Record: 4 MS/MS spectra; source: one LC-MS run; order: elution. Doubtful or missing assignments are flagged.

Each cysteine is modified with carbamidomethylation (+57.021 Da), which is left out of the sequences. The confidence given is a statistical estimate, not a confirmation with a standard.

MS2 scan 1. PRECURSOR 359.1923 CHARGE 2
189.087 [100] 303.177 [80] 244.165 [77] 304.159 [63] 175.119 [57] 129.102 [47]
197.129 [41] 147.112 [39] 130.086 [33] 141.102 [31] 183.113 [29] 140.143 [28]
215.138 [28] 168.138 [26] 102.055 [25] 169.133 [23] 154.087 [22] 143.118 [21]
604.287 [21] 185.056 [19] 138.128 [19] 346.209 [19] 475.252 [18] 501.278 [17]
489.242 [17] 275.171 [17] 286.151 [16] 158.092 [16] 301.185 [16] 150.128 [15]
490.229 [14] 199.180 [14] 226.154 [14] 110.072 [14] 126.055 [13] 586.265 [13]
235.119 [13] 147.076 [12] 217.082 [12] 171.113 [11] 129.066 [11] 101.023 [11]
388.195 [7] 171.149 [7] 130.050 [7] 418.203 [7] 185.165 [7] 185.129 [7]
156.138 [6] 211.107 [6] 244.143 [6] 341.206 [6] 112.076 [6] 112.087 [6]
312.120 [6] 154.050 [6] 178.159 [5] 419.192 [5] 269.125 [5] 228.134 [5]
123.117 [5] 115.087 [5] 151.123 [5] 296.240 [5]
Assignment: LEEAGAK
Assignment confidence: 0.80
Other candidates: LAEEAGK, probability 0.05; something else, probability 0.15
Another sequence also explains some of the peaks.
Assignments (top candidate):
Imm-E: 102.055
y1-H2O: 129.102
y1-NH3: 130.086
y1: 147.112
a2: 215.138
y3: 275.171
y4: 346.209
y5: 475.252
y6: 604.287

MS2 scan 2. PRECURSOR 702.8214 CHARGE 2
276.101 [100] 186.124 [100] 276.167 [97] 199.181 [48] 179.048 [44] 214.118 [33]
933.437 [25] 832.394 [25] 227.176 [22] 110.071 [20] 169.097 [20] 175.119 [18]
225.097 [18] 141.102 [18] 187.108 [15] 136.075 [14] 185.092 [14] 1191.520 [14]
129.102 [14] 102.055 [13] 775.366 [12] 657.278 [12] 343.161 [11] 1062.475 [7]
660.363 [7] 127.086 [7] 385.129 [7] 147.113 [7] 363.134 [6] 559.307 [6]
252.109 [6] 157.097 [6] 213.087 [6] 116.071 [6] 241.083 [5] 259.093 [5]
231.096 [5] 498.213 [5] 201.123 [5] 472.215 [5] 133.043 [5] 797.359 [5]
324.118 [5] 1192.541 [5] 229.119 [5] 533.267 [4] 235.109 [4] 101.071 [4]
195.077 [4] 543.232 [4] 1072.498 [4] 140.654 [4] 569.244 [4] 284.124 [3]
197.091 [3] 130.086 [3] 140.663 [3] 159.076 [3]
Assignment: NVEETGAGNAADTR
Assignment confidence: 0.99
Other candidates: -
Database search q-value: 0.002
Assignments:
Imm-E: 102.055
y1: 175.119
a2: 186.124
b2-NH3: 197.091
b2: 214.118
y2: 276.167
b3: 343.161
y5: 533.267
y8: 775.366
y9: 832.394
y10: 933.437
y11: 1062.475
y12: 1191.520

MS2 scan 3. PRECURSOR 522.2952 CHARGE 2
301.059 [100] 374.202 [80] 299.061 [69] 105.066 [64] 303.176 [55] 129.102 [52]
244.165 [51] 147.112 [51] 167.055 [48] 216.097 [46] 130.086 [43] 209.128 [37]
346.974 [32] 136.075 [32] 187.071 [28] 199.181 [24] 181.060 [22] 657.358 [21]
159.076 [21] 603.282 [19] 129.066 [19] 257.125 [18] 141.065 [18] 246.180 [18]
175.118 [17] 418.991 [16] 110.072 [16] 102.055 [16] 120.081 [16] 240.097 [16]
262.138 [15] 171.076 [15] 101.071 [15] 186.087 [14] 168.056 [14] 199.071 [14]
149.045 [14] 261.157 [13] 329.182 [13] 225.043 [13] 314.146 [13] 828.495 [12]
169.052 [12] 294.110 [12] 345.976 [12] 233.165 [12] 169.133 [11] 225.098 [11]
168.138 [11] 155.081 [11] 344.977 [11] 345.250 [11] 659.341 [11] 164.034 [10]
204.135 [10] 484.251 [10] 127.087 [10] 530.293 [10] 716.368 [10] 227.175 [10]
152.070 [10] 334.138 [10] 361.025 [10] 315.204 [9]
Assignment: SQAGQQVVVK
Assignment confidence: 0.65
Other candidates: something else, probability 0.35
Assignments:
Imm-Q: 101.071
y1-H2O: 129.102
y1-NH3: 130.086
y1: 147.112
b2-NH3: 199.071
b2: 216.097
y2: 246.180
y3: 345.250
y8: 828.495

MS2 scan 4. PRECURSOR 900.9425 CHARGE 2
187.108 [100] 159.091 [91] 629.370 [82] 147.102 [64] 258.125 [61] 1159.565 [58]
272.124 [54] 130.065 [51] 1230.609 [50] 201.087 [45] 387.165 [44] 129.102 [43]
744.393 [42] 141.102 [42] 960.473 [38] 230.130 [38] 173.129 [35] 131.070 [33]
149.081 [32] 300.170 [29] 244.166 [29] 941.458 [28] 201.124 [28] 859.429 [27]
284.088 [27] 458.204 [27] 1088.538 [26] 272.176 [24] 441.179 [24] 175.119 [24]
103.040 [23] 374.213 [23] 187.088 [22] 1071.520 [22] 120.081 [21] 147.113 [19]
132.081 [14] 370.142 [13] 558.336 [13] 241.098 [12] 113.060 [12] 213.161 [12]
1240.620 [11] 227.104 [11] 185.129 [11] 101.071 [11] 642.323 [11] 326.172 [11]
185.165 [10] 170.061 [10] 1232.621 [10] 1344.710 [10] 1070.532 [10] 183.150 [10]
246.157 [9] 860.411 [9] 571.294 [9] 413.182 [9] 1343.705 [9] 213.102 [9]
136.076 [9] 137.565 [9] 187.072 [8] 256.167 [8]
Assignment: WAEALAAQTDDAALQAR
Assignment confidence: 0.90
Other candidates: -
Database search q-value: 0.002
Assignments:
Imm-Q: 101.071
Imm-W: 159.091
y1: 175.119
int AL: 185.129
int DA: 187.072
int AE: 201.087
a2: 230.130
y2: 246.157
int ALA: 256.167
b2: 258.125
int AEA: 272.124
y3: 374.213
b3: 387.165
b4: 458.204
y5: 558.336
b5: 571.294
y6: 629.370
b6: 642.323
y7: 744.393
y8: 859.429
y9: 960.473
y10-H2O: 1070.532
y10-NH3: 1071.520
y10: 1088.538
y11: 1159.565
y12: 1230.609
y13: 1343.705
y13 M+1: 1344.710

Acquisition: The protease used was trypsin. Data were collected with HCD fragmentation on Q Exactive.